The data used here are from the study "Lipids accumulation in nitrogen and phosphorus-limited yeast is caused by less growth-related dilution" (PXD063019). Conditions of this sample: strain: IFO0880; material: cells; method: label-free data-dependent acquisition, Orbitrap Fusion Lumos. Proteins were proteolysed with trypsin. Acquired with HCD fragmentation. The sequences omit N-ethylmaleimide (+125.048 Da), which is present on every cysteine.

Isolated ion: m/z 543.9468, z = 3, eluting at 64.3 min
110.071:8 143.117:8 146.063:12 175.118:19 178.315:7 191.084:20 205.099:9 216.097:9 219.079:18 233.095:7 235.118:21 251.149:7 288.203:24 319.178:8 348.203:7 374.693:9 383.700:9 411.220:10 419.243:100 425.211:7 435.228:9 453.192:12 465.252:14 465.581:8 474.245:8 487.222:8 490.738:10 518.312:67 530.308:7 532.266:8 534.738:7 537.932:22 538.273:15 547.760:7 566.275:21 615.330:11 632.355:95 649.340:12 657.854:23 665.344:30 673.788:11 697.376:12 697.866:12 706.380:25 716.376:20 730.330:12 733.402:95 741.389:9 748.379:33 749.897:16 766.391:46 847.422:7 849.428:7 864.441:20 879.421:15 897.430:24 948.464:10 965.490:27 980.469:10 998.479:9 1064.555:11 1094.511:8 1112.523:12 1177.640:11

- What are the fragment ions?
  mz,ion
175.12,y1
288.20,y2
419.24,y3
518.31,y4
632.36,y5
733.40,y6
864.44,y7
965.49,y8
1064.56,y9
1177.64,y10
657.85,y11++
706.38,y12++
749.90,y13++
219.08,b2
453.19,b4
566.28,b5
665.34,b6
766.39,b7
383.70,b7++
897.43,b8
998.48,b9
1112.52,b10
251.15,y4-NH3++
615.33,y5-NH3
716.38,y6-NH3
847.42,y7-NH3
948.46,y8-NH3
474.25,y8-H2O++
649.34,y11-NH3++
697.38,y12-H2O++
697.87,y12-NH3++
741.39,y13-NH3++
748.38,b7-H2O
374.69,b7-H2O++
879.42,b8-H2O
980.47,b9-H2O
490.74,b9-H2O++
1094.51,b10-H2O
547.76,b10-H2O++
191.08,a2
538.27,p-NH3+++
205.10,int. TM-CO
216.10,int. TN
233.10,int. TM
235.12,int. PH
348.20,int. PHL
110.07,immonium H

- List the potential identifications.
  1. MSPHLVTMTNVMLR - high, 99%

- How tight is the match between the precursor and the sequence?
  The theoretical value, m/z 543.9473, yields a relative error of -0.9 ppm.

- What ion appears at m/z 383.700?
  m/z 383.700 is b7++: the first 7 residues (MSPHLVT), charge 2+.

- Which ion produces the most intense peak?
  m/z 419.243 is due to y3, that is, the last 3 residues (MLR), charge 1+.

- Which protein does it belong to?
  RHTO0S07e07294g1_1 (RHTO0S_07e07294g, A0A061B822, Rhodotorula toruloides), residues 103 to 116 (shared; other genes: 2).